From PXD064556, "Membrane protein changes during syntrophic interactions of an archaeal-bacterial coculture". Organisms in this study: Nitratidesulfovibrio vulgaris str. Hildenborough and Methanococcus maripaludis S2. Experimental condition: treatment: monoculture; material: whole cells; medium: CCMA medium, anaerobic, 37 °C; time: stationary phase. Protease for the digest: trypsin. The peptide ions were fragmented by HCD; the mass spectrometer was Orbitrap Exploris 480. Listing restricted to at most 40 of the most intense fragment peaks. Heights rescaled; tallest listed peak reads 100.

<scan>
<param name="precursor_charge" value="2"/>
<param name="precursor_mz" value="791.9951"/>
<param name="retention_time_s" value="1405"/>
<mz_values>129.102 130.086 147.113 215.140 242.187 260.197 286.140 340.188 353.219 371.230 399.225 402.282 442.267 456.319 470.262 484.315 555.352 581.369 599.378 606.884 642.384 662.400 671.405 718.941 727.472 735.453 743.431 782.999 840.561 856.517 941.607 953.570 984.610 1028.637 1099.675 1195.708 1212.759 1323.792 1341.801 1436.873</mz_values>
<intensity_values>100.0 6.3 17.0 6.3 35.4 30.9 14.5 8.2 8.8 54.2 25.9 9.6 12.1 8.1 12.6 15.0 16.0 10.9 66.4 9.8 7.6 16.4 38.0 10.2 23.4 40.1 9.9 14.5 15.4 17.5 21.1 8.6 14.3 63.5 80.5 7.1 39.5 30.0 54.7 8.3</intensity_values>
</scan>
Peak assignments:
147.113	y1 +K
260.197	y2 +I
599.378	y5 +PLE
727.472	y6 +K
840.561	y7 +L
941.607	y8 +T
1028.637	y9 +S
1099.675	y10 +A
1212.759	y11 +I
606.884	y11^2
1341.801	y12 +E
671.405	y12^2
735.453	y13^2 +K
242.187	b2 +IK
371.230	b3 +E
484.315	b4 +I
555.352	b5 +A
642.384	b6 +S
743.431	b7 +T
856.517	b8 +L
984.610	b9 +K
1323.792	b12 +PLE
662.400	b12^2
1436.873	b13 +I
718.941	b13^2
129.102	y1-H2O
130.086	y1-NH3
581.369	y5-H2O
353.219	b3-H2O
456.319	a4
215.140	TL internal
340.188	PLE internal
442.267	KEIA internal
Candidate peptides:
* IKEIASTLKPLEIK | 99%
Elemental formula: C73H131N17O21; Calculated mass: 1581.9705 Da; Precursor error: +3.2 ppm; Intensity explained: 91%; Bond coverage: 11 of 13; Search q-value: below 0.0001; Species: Methanococcus maripaludis